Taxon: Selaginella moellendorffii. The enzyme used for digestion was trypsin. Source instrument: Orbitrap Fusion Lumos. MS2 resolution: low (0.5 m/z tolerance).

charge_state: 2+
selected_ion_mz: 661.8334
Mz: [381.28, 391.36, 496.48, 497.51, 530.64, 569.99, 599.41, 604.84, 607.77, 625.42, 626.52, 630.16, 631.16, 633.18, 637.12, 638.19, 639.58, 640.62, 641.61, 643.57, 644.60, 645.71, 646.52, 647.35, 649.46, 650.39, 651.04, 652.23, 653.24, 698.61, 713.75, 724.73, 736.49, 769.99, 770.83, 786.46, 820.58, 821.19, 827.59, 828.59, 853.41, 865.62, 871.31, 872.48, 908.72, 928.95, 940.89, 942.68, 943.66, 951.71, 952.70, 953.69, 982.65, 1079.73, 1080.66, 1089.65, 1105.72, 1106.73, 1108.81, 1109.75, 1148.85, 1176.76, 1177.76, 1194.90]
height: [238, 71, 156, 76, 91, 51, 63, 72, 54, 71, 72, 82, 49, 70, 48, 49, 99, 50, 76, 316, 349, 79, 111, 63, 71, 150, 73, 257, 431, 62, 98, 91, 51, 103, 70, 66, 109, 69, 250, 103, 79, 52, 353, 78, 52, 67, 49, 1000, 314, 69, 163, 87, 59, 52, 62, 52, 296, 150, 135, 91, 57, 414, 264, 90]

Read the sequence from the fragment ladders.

With m/z 661.8334 and charge 2+, the precursor has a neutral mass of 1321.652 Da.

y series, reading in from the C-terminus, initial value water plus a proton (19.018):
y 381.28: +362.26 = a gap (residues unknown)
y 496.48: +115.20 = D
y 625.42: +128.94 = E
y 982.65: +357.23 = a gap (residues unknown)
Whole peptide (MH+) minus the last y ion: 340.01 = a gap (residues unknown)

b ions: N-terminus first, starting mass one proton (1.007):
b 599.41: +598.40 = a gap (residues unknown)
b 698.61: +99.20 = V
b 827.59: +128.98 = E
b 942.68: +115.09 = D
b 1105.72: +163.04 = Y
b 1176.76: +71.04 = A
The last b ion falls 127.89 short of MH+ minus water, which corresponds to K/Q

The complement of y 982.65 lies 258.39 from b 599.41: maybe E + E

Sequence with mass gaps: [340.01][258.39]VEDYA(K/Q).

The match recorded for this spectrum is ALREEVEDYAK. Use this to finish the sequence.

Gap 340.01 -> ALR (340.222)
Gap 258.39 -> EE (258.085)
Total: 1321.651 Da calculated, 1321.652 Da from the precursor.

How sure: confident, 99%
Fragment ions:
381.28,y3
496.48,y4
625.42,y5
982.65,y8
569.99,y9++
626.52,y10++
599.41,b5
698.61,b6
827.59,b7
942.68,b8
1105.72,b9
1176.76,b10
653.24,precursor-H2O++
828.59,b7 iso1
943.66,b8 iso1
1106.73,b9 iso1
1177.76,b10 iso1